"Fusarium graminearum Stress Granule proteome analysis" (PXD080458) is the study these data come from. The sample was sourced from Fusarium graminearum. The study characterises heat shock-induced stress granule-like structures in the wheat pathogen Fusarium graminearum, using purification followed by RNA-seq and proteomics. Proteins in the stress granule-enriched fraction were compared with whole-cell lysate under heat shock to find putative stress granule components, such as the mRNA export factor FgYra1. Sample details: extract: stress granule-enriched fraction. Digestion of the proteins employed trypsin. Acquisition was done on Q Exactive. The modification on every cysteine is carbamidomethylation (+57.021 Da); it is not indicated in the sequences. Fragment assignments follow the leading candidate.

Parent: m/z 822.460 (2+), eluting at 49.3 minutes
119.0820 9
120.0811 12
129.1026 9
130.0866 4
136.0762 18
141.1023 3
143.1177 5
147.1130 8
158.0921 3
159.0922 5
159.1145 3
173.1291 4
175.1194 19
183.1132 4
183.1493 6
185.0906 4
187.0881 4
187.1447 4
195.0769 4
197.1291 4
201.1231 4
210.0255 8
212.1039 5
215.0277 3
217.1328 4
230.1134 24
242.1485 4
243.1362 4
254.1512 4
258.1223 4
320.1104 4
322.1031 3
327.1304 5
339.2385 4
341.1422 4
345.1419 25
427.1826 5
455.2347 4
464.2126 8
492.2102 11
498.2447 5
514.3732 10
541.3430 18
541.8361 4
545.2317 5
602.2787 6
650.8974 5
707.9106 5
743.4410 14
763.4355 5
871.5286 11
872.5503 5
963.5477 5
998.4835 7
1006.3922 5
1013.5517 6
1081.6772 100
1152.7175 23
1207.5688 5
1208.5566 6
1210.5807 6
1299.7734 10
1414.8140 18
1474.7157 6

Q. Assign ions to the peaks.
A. 175.12 -> y1, 514.37 -> y4, 743.44 -> y6, 871.53 -> y7, 1081.68 -> y9, 541.34 -> y9 2+, 1152.72 -> y10, 1299.77 -> y11, 1414.81 -> y12, 707.91 -> y12 2+, 230.11 -> b2, 345.14 -> b3, 492.21 -> b4, 158.09 -> y1-NH3, 763.44 -> y13-NH3 2+, 212.10 -> b2-H2O, 327.13 -> b3-H2O, 545.23 -> b5-H2O, 464.21 -> a4, 339.24 -> internal-PLK, 120.08 -> immonium F

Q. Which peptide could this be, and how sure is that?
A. TQDFAPLKNDLLLR (confident, 99%)

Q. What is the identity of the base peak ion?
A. That peak, m/z 1081.6772, is y9: the last 9 residues (PLKNDLLLR), charge 1+.